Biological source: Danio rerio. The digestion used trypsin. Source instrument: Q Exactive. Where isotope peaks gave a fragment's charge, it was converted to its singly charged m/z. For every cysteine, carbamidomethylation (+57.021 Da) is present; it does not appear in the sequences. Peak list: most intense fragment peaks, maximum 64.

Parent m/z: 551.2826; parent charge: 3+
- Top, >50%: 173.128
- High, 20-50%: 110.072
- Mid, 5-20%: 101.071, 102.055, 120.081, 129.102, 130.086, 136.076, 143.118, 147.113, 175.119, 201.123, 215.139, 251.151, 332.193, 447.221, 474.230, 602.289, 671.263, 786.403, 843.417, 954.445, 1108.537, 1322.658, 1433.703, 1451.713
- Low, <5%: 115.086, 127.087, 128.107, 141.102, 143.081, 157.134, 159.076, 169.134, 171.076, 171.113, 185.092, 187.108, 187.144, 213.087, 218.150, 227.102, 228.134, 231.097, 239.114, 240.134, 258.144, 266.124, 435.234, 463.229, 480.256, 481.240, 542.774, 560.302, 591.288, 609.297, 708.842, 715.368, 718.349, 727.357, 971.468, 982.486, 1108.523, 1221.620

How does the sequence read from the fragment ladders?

The neutral mass calculated from the precursor m/z 551.2826 and charge 3+ is 1650.826 Da.

Take water plus a proton (19.018) as the start and read the y series from the C-terminus:
y1 147.113: +128.095 = K
y3 332.193: +185.080 = a gap consistent with A + N, or G + Q
y4 447.221: +115.028 = D
y5 560.302: +113.081 = L/I
y7 786.403: +226.101 = a gap consistent with E + P
y8 843.417: +57.014 = G
y9 971.468: +128.051 = Q
y10 1108.537: +137.069 = H
y11 1221.620: +113.083 = L/I
y12 1322.658: +101.038 = T
y13 1451.713: +129.055 = E
Delta (MH+ - last y): 200.12 = a gap consistent with L/I + S, or T + V

Partial sequence: [200.12 Da]ETLHQG[226.101 Da]LD[185.080 Da]K. Any L could be I.

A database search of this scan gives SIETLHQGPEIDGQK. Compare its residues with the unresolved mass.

Gap 200.12 -> SI (200.116)
Gap 226.101 -> PE (226.095)
Gap 185.080 -> GQ (185.080)
Its calculated mass is 1650.821 Da, and the precursor gives 1650.826.

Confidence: 99%
What each peak is: y1+ 147.113 | y3+ 332.193 | y4+ 447.221 | y5+ 560.302 | y7+ 786.403 | y8+ 843.417 | y9+ 971.468 | y10+ 1108.537 | y11+ 1221.620 | y12+ 1322.658 | y13+ 1451.713 | b2+ 201.123 | y1-H2O+ 129.102 | y1-NH3+ 130.086 | y2-NH3+ 258.144 | y9-NH3+ 954.445 | y13-H2O+ 1433.703 | a2+ 173.128 | internal-TL-CO 187.144 | internal-ET-H2O 213.087 | internal-TL 215.139 | internal-PE 227.102 | internal-ET 231.097 | internal-LH 251.151 | internal-HQ 266.124 | internal-TLHQ 480.256 | internal-ETLH 481.240 | Imm-Q 101.071 | Imm-E 102.055 | Imm-H 110.072